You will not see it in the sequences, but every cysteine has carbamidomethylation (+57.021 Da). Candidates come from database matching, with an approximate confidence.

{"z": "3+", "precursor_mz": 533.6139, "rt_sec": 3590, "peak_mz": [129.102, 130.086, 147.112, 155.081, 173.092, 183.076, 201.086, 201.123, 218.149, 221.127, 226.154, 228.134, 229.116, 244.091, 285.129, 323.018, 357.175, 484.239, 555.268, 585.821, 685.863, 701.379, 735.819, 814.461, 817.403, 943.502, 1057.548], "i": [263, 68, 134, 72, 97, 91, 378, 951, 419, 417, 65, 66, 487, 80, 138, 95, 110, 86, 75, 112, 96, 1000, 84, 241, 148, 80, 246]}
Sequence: VEAELNELPKEEAK, almost certain
Formula: C69H115N17O26; Explained intensity: 83%; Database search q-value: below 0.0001; Source protein: Obg-like ATPase 1 (CHLRE_13g562150v5, A0A2K3CYZ7); Taxon: Chlamydomonas reinhardtii; Neutral mass: 1597.820 Da; Residues whose order the peaks leave open: V1-E2, A3-E4, P9-E12
Peak assignments: 129.102 y1-H2O; 130.086 y1-NH3; 147.112 y1; 173.092 int. EA-CO; 183.076 int. EA-H2O; 201.086 int. EA; 201.123 a2; 218.149 y2; 226.154 int. PK; 228.134 int. LN; 229.116 b2; 244.091 int. NE; 357.175 int. ELN; 484.239 int. PKEE; 585.821 y10++; 685.863 y12++; 701.379 y6; 814.461 y7; 943.502 y8; 1057.548 y9

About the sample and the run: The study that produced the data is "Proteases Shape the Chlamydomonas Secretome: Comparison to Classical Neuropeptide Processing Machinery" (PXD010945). Species: Chlamydomonas reinhardtii. Conditions of this sample: material: soluble secretome of mating gametes; extract: SDS-PAGE gel slice, tryptic digest. Digested with trypsin. The instrument in this experiment was Orbitrap Fusion.